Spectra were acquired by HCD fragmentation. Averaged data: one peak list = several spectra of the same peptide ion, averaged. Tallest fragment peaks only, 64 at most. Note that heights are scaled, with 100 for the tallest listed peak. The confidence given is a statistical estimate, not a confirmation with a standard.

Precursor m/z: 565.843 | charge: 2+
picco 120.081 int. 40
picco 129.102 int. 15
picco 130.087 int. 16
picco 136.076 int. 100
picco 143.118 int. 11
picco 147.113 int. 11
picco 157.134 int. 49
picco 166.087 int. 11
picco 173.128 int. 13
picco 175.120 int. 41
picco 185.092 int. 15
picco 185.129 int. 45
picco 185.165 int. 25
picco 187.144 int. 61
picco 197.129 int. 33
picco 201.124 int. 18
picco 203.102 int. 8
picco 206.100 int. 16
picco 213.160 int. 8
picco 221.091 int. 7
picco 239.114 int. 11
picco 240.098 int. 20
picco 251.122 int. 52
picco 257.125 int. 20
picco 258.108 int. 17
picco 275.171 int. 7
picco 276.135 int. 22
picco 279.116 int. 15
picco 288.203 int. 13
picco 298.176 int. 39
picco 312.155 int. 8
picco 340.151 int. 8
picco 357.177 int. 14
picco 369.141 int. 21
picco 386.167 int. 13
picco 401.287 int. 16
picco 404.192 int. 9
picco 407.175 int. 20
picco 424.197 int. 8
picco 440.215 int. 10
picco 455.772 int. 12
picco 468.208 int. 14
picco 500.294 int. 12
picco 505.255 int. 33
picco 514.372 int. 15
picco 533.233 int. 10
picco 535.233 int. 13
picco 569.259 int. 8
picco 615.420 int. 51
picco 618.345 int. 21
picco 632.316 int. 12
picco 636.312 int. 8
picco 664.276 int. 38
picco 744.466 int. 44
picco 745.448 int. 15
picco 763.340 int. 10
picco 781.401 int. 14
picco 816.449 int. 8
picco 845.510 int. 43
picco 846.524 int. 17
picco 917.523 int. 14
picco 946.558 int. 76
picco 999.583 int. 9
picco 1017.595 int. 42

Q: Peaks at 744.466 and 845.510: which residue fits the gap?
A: Subtraction gives 101.044, which matches the residue mass of threonine (T) (101.048).

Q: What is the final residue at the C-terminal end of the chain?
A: R, arginine.

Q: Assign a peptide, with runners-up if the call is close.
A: IATTETLLIR
Estimated confidence: very high

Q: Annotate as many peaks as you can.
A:
157.134,a2
175.120,y1
185.129,b2
288.203,y2
401.287,y3
500.294,y9-H2O++
514.372,y4
615.420,y5
744.466,y6
845.510,y7
846.524,y7 13C
946.558,y8
999.583,y9-H2O
1017.595,y9

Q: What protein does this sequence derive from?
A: Fructose-1,6-bisphosphatase 1 class 2 (glpX, P0A9C9), residues 300 to 309.

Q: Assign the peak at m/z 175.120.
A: m/z 175.120 represents y1, namely the last residue (R), charge 1+.

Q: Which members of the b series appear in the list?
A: b2.

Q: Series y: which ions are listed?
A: y1, y2, y3, y4, y5, y6, y7, y8 and y9.